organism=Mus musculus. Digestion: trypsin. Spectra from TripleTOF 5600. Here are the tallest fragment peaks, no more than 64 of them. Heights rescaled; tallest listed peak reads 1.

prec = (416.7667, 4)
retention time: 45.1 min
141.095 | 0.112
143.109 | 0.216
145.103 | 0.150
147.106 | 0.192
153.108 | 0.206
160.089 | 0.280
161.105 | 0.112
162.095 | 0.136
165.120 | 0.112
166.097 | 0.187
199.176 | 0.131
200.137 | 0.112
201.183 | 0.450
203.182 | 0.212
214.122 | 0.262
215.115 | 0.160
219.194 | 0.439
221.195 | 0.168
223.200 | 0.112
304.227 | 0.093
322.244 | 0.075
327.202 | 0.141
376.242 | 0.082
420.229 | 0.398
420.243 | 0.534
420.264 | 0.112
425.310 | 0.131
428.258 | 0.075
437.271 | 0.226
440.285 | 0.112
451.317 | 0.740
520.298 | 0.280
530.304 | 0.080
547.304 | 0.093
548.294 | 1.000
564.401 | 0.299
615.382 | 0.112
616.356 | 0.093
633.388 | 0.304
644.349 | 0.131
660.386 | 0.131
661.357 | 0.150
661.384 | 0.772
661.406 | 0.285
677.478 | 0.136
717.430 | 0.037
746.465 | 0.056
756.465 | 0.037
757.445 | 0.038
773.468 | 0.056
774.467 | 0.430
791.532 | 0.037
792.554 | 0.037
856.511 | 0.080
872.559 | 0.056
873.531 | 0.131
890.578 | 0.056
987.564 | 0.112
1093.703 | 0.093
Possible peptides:
#1 [+304.2054]-DQLIVNLLK[+304.2054]	confident
Mods: an iTRAQ 8-plex tag on the N-terminus and an iTRAQ 8-plex tag on K9 | Molecular formula: C62[13C]14H134N18[15N]2O20 | Cleavages seen: 8 of 8 | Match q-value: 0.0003 | Protein: L-lactate dehydrogenase A chain (Ldha, P06151) | Stretches of unproven order: none
Ions assigned:
- IVN internal, 327.202
- b1, 420.243
- LIVN internal, 440.285
- y1, 451.317
- a2, 520.298
- b2, 548.294
- y2, 564.401
- a3, 633.388
- b3-NH3, 644.349
- b3, 661.384
- y3, 677.478
- a4, 746.465
- b4-H2O, 756.465
- b4-NH3, 757.445
- b4, 774.467
- y4, 791.532
- b5-NH3, 856.511
- b5, 873.531
- b6, 987.564